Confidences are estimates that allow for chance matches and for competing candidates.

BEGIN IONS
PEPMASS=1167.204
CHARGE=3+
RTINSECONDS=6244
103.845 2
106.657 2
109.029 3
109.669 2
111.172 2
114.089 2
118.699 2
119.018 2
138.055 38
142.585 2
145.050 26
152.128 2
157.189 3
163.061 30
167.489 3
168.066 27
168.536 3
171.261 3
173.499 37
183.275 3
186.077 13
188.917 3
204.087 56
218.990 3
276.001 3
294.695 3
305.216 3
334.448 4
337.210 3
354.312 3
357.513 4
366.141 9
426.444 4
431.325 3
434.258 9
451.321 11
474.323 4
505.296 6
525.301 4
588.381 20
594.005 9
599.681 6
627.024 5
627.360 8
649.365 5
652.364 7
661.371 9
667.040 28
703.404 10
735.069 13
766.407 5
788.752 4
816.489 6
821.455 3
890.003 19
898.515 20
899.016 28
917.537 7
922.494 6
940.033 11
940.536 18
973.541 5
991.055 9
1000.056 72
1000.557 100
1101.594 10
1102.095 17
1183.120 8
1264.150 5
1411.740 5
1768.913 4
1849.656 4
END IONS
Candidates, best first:
#1 [+304.2071]-EAFN[+1702.5813]ITLDHK[+304.2071] as its M+1 isotope 0.90
PTMs: a TMTpro tag on the N-terminus, an N-glycan of composition HexNAc2Hex8 on N4 and a TMTpro tag on K10
Formula: C133[13C]14H238N18[15N]4O73
Monoisotopic mass: 3497.5939 Da
Matched intensity: 62%
Bond coverage: 9 of 9
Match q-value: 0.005
Taxon: Mus musculus
Residues the ladder does not order: none
Fragment assignments: ox HexNAc fragment 138.055, ox HexNAc-2H2O 168.066, ox HexNAc-H2O 186.077, ox HexNAc 204.087, y2++ 294.695, intact tag 305.216, ox HexHexNAc 366.141, b1 434.258, y1 451.321, b2 505.296, y2 588.381, b3 652.364, Y1+++ 667.040, y3 703.404, b4 766.407, Y3+++ 788.752, y4 816.489, Y0++ 898.515, Y0++ 13C 899.016, y5 917.537, Y1++ 1000.056, Y1++ 13C 1000.557, Y2++ 1101.594, Y2++ 13C 1102.095

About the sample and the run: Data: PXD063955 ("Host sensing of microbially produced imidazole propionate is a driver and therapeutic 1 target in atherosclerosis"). Sample species: Mus musculus. Cells lysed in 2% SDS/TCEP buffer with protease and phosphatase inhibitors, boiled, clarified; protein digested and analysed by LC-MS/MS on an Orbitrap Fusion, likely isobaric-labelled multiplexes with peptide fractions. Proteolysis: trypsin. Tandem mass spectra were obtained on Orbitrap Fusion by means of HCD fragmentation.